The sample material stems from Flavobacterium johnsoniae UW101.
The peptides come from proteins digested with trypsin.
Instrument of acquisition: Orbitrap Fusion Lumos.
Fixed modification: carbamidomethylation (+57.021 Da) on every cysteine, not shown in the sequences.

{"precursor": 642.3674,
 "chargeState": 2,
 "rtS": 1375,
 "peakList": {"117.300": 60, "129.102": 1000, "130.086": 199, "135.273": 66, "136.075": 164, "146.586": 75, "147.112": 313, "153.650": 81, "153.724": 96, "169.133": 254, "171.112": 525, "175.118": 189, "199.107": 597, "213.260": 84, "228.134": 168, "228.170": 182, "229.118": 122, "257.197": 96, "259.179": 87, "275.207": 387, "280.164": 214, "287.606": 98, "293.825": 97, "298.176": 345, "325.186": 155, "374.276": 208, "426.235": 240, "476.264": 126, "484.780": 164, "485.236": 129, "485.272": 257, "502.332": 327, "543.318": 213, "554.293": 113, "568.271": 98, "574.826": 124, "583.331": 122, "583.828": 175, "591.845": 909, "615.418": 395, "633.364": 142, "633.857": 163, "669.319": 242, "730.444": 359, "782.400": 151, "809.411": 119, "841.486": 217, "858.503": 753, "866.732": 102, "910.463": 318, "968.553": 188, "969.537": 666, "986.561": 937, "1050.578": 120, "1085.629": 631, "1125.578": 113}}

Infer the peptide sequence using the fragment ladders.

The precursor sits at m/z 642.3674 with charge 2+, so the neutral mass is 1282.720 Da.

y series (read from the C-terminus; start 19.018, water plus a proton):
y1 147.112: +128.094 = K
y2 275.207: +128.095 = K
y3 374.276: +99.069 = V
y4 502.332: +128.056 = Q
y5 615.418: +113.086 = L/I
y6 730.444: +115.026 = D
y7 858.503: +128.059 = Q
y8 986.561: +128.058 = Q
y9 1085.629: +99.068 = V
Final y -> MH+: 198.10 = a gap (could be P + T, in either order)

Start at 1.007 (a proton) and follow the b series from the N-terminus:
b2 199.107: +198.100 = a gap (could be P + T, in either order)
b3 298.176: +99.069 = V
b4 426.235: +128.059 = Q
b5 554.293: +128.058 = Q
b6 669.319: +115.026 = D
b7 782.400: +113.081 = L/I
b8 910.463: +128.063 = Q
Delta mass, final b ion to full peptide (MH+ minus water): 355.25 = an unread stretch

These steps get as far as <gap 198.100>VQQDLQVKK, leaving the gaps open. Mass does not tell L from I, so L stands for either.

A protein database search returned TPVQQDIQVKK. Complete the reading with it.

The gap of 198.100 is TP, calculated 198.100.
Total: 1282.725 Da calculated, 1282.720 Da from the precursor.

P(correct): 99%
Peak labels: 129.102 = y(1)-H2O, 130.086 = y(1)-NH3, 147.112 = y(1), 171.112 = a(2), 199.107 = b(2), 228.134 = internal VQ, 228.170 = internal VK, 229.118 = internal DI, 257.197 = y(2)-H2O, 275.207 = y(2), 280.164 = b(3)-H2O, 298.176 = b(3), 325.186 = internal PVQ, 374.276 = y(3), 426.235 = b(4), 484.780 = y(8)-H2O(2+), 485.236 = internal QQDI, 485.272 = y(8)-NH3(2+), 502.332 = y(4), 543.318 = y(9)(2+), 554.293 = b(5), 568.271 = internal PVQQD, 583.331 = y(10)-NH3(2+), 583.828 = y(10)-NH3(2+)+i, 591.845 = y(10)(2+), 615.418 = y(5), 633.364 = precursor-H2O(2+), 633.857 = precursor-NH3(2+), 669.319 = b(6), 730.444 = y(6), 782.400 = b(7), 858.503 = y(7), 910.463 = b(8), 968.553 = y(8)-H2O, 969.537 = y(8)-NH3, 986.561 = y(8), 1085.629 = y(9)